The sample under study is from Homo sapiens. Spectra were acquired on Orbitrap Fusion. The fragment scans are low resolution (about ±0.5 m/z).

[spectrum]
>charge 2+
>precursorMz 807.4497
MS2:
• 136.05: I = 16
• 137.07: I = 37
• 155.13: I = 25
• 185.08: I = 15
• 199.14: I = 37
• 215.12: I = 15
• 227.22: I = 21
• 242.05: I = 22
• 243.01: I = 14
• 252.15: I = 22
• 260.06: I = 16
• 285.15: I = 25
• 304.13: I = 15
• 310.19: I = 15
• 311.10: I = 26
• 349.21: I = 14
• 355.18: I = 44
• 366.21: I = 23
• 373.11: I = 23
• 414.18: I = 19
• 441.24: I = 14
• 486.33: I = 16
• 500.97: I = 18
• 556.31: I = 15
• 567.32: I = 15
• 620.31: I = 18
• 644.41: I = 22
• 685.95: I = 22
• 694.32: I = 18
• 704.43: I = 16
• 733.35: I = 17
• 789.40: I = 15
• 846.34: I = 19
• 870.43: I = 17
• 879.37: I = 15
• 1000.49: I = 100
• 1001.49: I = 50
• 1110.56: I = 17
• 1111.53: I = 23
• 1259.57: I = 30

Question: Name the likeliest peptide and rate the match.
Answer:
#1 LLQMQPAQHGEIIK(+8) (0.99)

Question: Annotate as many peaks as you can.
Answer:
mz,ion
137.07,y1-18
155.13,y1
199.14,a2
227.22,b2
355.18,b3
486.33,b4
500.97,y9^2+
567.32,y5
694.32,b6-17
704.43,y6
1000.49,y9
1001.49,y9 13C
1110.56,y10-18
1111.53,y10-17
1259.57,y11